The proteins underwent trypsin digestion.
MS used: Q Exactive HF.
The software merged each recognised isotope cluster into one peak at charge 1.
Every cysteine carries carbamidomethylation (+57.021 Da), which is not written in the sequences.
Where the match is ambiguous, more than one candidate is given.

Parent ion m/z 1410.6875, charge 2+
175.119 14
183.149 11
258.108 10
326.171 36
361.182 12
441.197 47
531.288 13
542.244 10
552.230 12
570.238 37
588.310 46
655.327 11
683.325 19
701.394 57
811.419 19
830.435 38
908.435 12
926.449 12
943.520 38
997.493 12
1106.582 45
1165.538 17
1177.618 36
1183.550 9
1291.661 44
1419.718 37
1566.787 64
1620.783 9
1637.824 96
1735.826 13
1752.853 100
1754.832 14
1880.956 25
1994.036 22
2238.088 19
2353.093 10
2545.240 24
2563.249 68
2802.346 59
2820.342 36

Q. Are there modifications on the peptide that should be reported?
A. No reportable modification.

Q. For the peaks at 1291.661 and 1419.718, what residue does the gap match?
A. Measured gap 128.057 versus residue mass 128.059: a match to glutamine (Q).

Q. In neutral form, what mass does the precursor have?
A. Subtract 1.00728 from the m/z and multiply the result by 2: 2819.360 Da.

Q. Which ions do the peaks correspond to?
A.
* 175.119 = y1 +R
* 361.182 = y3 +GE
* 531.288 = y5 +GL
* 588.310 = y6 +G
* 701.394 = y7 +L
* 830.435 = y8 +E
* 943.520 = y9 +L
* 1106.582 = y10 +Y
* 1177.618 = y11 +A
* 1291.661 = y12 +N
* 1419.718 = y13 +Q
* 1566.787 = y14 +F
* 1637.824 = y15 +A
* 1752.853 = y16 +D
* 1880.956 = y17 +K
* 1994.036 = y18 +L
* 2238.088 = y20 +DE
* 2563.249 = y23 +PLD
* 258.108 = b2 +EQ
* 1183.550 = b10
* 1735.826 = y16-17
* 2545.240 = y23-18
* 1165.538 = b10-18
* 326.171 = PLD internal
* 441.197 = PLDD internal
* 570.238 = PLDDE internal
* 683.325 = PLDDEL internal

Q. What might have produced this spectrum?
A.
- EQPLDDELKDAFQNAYLELGGLGER, probability 99%

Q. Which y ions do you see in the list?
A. y1, y3, y5, y6, y7, y8, y9, y10, y11, y12, y13, y14, y15, y16, y17, y18, y20 and y23.

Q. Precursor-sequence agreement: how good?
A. Calculation gives m/z 1410.6880, hence an error of -0.3 ppm.

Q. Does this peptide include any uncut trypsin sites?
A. n = 1; after K9.